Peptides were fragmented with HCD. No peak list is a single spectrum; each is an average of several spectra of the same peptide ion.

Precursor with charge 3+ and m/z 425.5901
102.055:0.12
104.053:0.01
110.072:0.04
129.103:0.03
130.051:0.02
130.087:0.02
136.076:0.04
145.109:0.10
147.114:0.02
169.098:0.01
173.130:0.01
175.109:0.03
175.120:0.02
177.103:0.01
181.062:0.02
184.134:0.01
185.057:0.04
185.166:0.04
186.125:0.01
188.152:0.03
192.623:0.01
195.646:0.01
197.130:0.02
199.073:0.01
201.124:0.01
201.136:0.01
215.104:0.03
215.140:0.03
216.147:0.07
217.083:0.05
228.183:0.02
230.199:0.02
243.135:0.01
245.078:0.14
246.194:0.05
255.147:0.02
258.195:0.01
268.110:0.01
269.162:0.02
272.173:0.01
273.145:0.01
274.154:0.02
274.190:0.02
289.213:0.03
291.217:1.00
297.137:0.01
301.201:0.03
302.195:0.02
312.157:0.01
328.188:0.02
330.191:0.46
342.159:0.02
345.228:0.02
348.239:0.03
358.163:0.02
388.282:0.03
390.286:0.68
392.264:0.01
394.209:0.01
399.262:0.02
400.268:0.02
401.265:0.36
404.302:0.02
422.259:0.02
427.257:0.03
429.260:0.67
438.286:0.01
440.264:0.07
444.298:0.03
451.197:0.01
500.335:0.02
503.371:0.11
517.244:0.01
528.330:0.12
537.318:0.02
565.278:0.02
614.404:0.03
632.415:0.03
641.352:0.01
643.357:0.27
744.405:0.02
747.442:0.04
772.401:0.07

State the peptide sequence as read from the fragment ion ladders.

The neutral mass is 1273.748 Da for the 3+ precursor at m/z 425.5901.

y ions in order from the C-terminus, measured from water plus a proton (19.018):
y1 291.217: +272.199 = K(+144.10)
y2 390.286: +99.069 = V
y3 503.371: +113.085 = L/I
y4 632.415: +129.044 = E
y5 747.442: +115.027 = D
Difference between MH+ and the last y ion: 527.31 = a gap of unknown composition

Reading the b ions from the N-terminus, with a proton (1.007) as the start:
b1 216.147: +215.140 = A with the terminal +144.10
b2 330.191: +114.044 = N
b3 429.260: +99.069 = V
b4 528.330: +99.070 = V
b5 643.357: +115.027 = D
b6 772.401: +129.044 = E
Spacing between the final b ion and MH+ minus water: 484.34 = a gap of unknown composition

The peptide in the match is (itraq4)-ANVVDELVK(itraq4), at 1273.749 Da by calculation. These steps cannot tell L from I.

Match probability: 99%
Assignments: y(1) +K(itraq4) (291.217), y(2) +V (390.286), y(2)^2+ (195.646), y(3) +L (503.371), y(4) +E (632.415), y(5) +D (747.442), b(1) +(itraq4)-A (216.147), b(2) +N (330.191), b(3) +V (429.260), b(4) +V (528.330), b(5) +D (643.357), b(6) +E (772.401), y(1)-NH3 (274.190), y(4)-H2O (614.404), a(1) (188.152), a(2) (302.195), a(3) (401.265), a(4) (500.335), a(6) (744.405), int VD (215.104), int EL-CO (215.140), int DE-CO (217.083), int EL (243.135), int DE (245.078), int DEL (358.163), imm E (102.055), tag ion (145.109)